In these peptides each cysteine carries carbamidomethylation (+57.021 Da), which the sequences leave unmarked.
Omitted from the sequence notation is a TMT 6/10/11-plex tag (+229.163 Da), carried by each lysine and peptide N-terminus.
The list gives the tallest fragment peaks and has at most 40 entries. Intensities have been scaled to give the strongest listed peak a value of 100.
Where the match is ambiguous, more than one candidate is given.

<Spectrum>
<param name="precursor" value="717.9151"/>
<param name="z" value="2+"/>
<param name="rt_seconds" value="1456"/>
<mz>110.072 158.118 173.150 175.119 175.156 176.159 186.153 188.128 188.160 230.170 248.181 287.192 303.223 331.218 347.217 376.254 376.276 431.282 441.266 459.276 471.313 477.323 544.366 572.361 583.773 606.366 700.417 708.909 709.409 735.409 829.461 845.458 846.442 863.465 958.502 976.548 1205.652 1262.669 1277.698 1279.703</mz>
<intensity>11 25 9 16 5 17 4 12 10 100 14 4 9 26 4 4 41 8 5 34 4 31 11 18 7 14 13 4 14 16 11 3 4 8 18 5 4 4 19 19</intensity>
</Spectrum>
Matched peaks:
m/z 230.170: intact tag
m/z 303.223: a1
m/z 331.218: b1
m/z 376.276: y1
m/z 431.282: a2
m/z 441.266: b2-H2O
m/z 459.276: b2
m/z 477.323: y2
m/z 544.366: a3
m/z 572.361: b3
m/z 606.366: y3
m/z 700.417: b4
m/z 708.909: prec-H2O++
m/z 735.409: y4
m/z 829.461: b5
m/z 845.458: y5-H2O
m/z 846.442: y5-NH3
m/z 863.465: y5
m/z 958.502: b6
m/z 976.548: y6
Shortlist: {"TQIQEETK": "very strong, 99%"}
Modifications: only the fixed ones
Calculated monoisotopic mass: 1433.8132 Da
Precursor mass error: +1.7 ppm
Intensity explained: 65%
Source protein: EvC complex member EVC (Evc, P57680)
Location: 387-394
Organism: Mus musculus
Neutral mass: 1433.816 Da
Residues the ladder does not order: none

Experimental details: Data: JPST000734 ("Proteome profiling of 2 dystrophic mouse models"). Sample species: Mus musculus. The sample: strain: C57BL/6 background; material: tibialis anterior muscle; health: mixed: healthy and Duchenne muscular dystrophy models; multiplexed genotypes: wild type, mdx, mdx52 (3 mice each); fraction: IEF fraction 56. Digestion of the proteins employed trypsin. Data were collected with HCD fragmentation on Q Exactive.